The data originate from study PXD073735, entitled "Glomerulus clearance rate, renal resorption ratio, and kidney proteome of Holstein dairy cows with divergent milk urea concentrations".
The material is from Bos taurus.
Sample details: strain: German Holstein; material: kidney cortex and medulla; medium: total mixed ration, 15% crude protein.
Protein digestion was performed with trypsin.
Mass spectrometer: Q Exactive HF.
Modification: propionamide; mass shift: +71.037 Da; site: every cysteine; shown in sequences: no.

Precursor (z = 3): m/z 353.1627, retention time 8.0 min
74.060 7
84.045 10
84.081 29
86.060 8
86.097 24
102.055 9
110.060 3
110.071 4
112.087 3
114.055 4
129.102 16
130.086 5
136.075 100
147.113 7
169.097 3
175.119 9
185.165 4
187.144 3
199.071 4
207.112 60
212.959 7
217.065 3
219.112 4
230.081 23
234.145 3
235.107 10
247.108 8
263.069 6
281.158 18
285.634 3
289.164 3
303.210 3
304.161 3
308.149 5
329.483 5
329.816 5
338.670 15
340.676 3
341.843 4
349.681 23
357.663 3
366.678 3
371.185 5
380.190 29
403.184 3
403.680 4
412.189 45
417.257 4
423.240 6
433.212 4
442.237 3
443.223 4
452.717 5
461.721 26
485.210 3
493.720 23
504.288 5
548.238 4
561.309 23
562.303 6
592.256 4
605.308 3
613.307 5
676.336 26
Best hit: AYM(ox)DGSNRK (99%)
Elemental formula: C42H68N14O16S | Calculated monoisotopic mass: 1056.4658 Da | Share of listed intensity explained: 68% | Backbone bonds with an ion: 8 of 8 | Taxon: Bos taurus | Neutral mass: 1056.466 Da | Stretches of unproven order: none
Identified fragments: 136.075 = imm(Y), 207.112 = a2, 412.189 = y7^2, 84.081 = imm(K-NH3), 380.190 = y7-CH4SO^2, 461.721 = y8-CH4SO^2, 676.336 = y6, 561.309 = y5, 493.720 = y8^2, 281.158 = y5^2, 129.102 = y1-H2O, 338.670 = y6^2, 235.107 = b2, 147.113 = y1, 74.060 = y1^2, 263.069 = int(M(ox)D), 504.288 = y4, 329.816 = y8^3+i, 130.086 = y1-NH3, 329.483 = y8^3, 417.257 = y3, 403.680 = y7-NH3^2, 112.087 = imm(R-NH3), 403.184 = y7-H2O^2, 303.210 = y2, 485.210 = y8-NH3^2